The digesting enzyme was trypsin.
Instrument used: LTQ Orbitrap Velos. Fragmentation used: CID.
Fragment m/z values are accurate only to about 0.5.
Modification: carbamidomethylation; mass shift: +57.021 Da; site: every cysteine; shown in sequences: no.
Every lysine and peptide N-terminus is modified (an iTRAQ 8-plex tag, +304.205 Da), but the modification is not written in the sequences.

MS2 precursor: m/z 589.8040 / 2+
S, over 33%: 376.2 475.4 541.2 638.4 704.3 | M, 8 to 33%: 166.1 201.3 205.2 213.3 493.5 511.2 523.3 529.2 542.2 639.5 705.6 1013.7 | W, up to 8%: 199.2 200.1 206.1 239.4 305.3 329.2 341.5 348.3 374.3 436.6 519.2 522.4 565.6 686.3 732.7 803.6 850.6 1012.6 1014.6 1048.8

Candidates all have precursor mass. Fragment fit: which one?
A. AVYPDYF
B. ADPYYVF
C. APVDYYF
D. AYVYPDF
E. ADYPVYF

Choose A, AVYPDYF.

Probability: 0.98
Peaks accounted for: [(166.1, "y1+"), (329.2, "y2+"), (348.3, "a1+"), (376.2, "b1+"), (475.4, "b2+"), (523.3, "y4-H2O+"), (541.2, "y4+"), (542.2, "y4+ isotope"), (638.4, "b3+"), (639.5, "b3+ isotope"), (686.3, "y5-H2O+"), (704.3, "y5+"), (803.6, "y6+"), (850.6, "b5+"), (1013.7, "b6+"), (1014.6, "b6+ isotope")]